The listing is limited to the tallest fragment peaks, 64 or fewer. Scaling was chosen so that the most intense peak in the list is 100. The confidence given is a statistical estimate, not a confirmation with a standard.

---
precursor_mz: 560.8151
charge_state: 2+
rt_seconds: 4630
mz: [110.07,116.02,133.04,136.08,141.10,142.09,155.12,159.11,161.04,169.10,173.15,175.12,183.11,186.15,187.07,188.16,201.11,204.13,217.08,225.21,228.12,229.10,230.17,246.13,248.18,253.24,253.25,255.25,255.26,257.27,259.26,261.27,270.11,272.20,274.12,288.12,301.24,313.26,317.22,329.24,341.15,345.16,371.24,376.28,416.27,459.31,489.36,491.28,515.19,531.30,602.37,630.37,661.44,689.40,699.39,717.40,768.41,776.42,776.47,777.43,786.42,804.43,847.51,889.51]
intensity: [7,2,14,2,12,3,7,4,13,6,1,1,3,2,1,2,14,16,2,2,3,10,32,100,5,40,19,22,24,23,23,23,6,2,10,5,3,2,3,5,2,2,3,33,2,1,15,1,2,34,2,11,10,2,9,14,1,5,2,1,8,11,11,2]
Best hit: C(+57.02)IADTAIK(+229.16) (almost certain)
Mods: carbamidomethylation on C1 and a TMT 6/10/11-plex tag on K8
Theoretical neutral mass: 1119.6161 Da
Matched intensity: 36%
Bond coverage: 5 of 7
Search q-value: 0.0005
Neutral mass: 1119.616 Da
Order not fixed by the main ion series: C1-I2, T5-A6
Interpreted peaks: 376.28 y1, 489.36 y2, 661.44 y4, 776.47 y5, 847.51 y6, 274.12 b2, 345.16 b3, 133.04 a1, 246.13 a2, 270.11 internal-ADT-H2O, 288.12 internal-ADT, 230.17 tag ion

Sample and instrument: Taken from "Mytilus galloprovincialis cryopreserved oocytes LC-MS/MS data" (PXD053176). In terms of species, the sample is from Mytilus galloprovincialis. Experimental condition: material: oocytes; multiplexed conditions: seawater control, DMSO 1.5 M, ethylene glycol 1.5 M, each cryoprotectant with flash freezing or monitored slow freezing; fraction: 3. Protein digestion was performed with trypsin. Measurements were performed with LTQ Orbitrap Elite as the instrument.